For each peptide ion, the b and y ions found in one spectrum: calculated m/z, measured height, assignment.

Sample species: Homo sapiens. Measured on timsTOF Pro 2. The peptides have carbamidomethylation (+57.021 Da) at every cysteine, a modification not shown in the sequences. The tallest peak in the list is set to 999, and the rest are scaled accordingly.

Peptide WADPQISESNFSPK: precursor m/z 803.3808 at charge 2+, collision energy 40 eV
	331.20 | 797 [y3]
	373.15 | 288 [b3]
	598.26 | 389 [b5]
	679.34 | 429 [y6]
	711.35 | 555 [b6]
	798.38 | 151 [b7]
	808.38 | 868 [y7]
	895.42 | 999 [y8]
	927.42 | 585 [b8]
	1008.50 | 414 [y9]
	1136.56 | 701 [y10]
	1233.61 | 429 [y11]
	1348.64 | 535 [y12]
	1419.68 | 383 [y13]

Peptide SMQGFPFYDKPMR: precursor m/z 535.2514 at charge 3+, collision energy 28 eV
	403.21 | 353 [y3]
	405.20 | 872 [y6^2]
	478.74 | 658 [y7^2]
	527.26 | 833 [y8^2]
	531.31 | 436 [y4]
	600.80 | 408 [y9^2]
	629.31 | 527 [y10^2]
	646.33 | 270 [y5]
	648.28 | 428 [b6]
	693.34 | 999 [y11^2]
	809.40 | 460 [y6]
	956.47 | 606 [y7]
	1053.52 | 242 [y8]

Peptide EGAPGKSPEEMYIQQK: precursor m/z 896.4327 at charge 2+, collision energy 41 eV
	540.28 | 999 [b6]
	939.46 | 407 [y7]
	1165.56 | 69 [y9]
	1252.59 | 507 [y10]
	1389.64 | 784 [b13]

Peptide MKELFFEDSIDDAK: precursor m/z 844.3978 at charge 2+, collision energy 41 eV
	260.14 | 834 [b2]
	389.19 | 611 [b3]
	448.20 | 757 [y4]
	502.27 | 999 [b4]
	561.29 | 643 [y5]
	648.32 | 738 [y6]
	649.34 | 375 [b5]
	796.41 | 414 [b6]
	892.39 | 471 [y8]
	1039.46 | 541 [y9]
	1040.48 | 477 [b8]
	1186.53 | 465 [y10]
	1240.59 | 757 [b10]
	1299.61 | 293 [y11]
	1355.62 | 496 [b11]
	1428.65 | 630 [y12]
	1470.65 | 356 [b12]

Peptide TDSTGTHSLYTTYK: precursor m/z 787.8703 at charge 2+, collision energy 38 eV
	411.22 | 592 [y3]
	700.29 | 96 [b7]
	787.32 | 473 [b8]
	788.42 | 48 [y6]
	875.45 | 999 [y7]
	1012.51 | 206 [y8]
	1063.47 | 526 [b10]
	1164.52 | 403 [b11]
	1428.63 | 386 [b13]